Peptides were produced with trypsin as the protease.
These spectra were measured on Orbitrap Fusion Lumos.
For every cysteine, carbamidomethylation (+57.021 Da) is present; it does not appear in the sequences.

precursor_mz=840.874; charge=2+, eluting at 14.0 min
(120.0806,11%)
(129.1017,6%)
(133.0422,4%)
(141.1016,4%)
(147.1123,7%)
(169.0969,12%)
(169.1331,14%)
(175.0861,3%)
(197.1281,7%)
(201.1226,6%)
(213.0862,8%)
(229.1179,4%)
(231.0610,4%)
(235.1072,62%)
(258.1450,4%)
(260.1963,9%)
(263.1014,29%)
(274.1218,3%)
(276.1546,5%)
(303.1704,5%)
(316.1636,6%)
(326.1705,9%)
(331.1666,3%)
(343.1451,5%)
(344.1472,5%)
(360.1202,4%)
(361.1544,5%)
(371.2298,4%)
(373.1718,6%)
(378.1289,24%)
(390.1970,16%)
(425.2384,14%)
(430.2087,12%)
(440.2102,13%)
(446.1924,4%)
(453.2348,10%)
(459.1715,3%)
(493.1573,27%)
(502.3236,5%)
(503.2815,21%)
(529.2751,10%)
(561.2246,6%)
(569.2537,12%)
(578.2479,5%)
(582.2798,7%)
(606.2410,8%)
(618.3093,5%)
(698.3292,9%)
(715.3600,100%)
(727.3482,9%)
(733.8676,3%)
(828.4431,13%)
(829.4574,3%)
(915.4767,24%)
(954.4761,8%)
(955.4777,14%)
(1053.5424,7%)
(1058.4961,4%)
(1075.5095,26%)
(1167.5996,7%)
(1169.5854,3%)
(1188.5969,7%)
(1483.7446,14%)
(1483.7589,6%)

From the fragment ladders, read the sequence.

In neutral form, the 2+ precursor at m/z 840.874 has a mass of 1679.733 Da.

y series, C-terminal end first, starting from the mass of water plus a proton (19.018):
y1 147.1123: +128.0945 = K
y2 276.1546: +129.0423 = E
y3 390.1970: +114.0424 = N
y4 503.2815: +113.0845 = L/I
y5 618.3093: +115.0278 = D
y6 715.3600: +97.0507 = P
y7 828.4431: +113.0831 = L/I
y8 915.4767: +87.0336 = S
y9 1075.5095: +160.0328 = C(+57.02)
y10 1188.5969: +113.0874 = L/I
Last y ion to MH+: 492.14 = a gap of unknown composition

b ions, from the N-terminus, starting at a proton (1.007):
b2 263.1014: +262.0941 = a gap, perhaps D + F, or M + M
b3 378.1289: +115.0275 = D
b4 493.1573: +115.0284 = D
b5 606.2410: +113.0837 = L/I

So far the sequence reads <262.0941>DDLCSLPDLNEK, with masses in place of the unread parts. I and L are not distinguished.

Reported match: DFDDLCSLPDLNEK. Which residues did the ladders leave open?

DF weighs 262.095, for the gap of 262.0941.
Whole peptide: calculated 1679.735 Da, measured 1679.733.

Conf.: 0.99
Ion assignments:
147.1123 y1
276.1546 y2
390.1970 y3
503.2815 y4
618.3093 y5
715.3600 y6
828.4431 y7
915.4767 y8
1075.5095 y9
1188.5969 y10
263.1014 b2
378.1289 b3
493.1573 b4
606.2410 b5
129.1017 y1-H2O
258.1450 y2-H2O
373.1718 y3-NH3
698.3292 y6-NH3
360.1202 b3-H2O
235.1072 a2
578.2479 a5
201.1226 internal SL
213.0862 internal PD
229.1179 internal DL
231.0610 internal DD
274.1218 internal LC
326.1705 internal LPD
343.1451 internal LCS-H2O
344.1472 internal DDL
361.1544 internal LCS
440.2102 internal PDLN
569.2537 internal PDLNE
120.0806 imm(F)
133.0422 imm(C(cam))